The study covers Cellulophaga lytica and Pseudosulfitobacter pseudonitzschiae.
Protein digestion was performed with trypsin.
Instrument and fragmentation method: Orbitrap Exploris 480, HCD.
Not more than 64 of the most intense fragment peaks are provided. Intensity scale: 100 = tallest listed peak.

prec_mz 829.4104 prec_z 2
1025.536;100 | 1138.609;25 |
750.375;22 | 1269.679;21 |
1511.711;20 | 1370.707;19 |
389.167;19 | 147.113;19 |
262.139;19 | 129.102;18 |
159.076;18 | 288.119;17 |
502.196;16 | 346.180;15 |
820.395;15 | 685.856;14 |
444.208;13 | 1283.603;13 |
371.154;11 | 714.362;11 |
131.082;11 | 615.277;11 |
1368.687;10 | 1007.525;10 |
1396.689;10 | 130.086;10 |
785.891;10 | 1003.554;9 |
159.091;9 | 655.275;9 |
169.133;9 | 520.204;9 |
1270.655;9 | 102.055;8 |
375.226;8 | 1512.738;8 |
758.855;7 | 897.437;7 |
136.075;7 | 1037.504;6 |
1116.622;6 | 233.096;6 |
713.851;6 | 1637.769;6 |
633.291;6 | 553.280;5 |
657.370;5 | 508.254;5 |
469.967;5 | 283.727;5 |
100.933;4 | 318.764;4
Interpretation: not identified
Precursor neutral mass: 1656.806 Da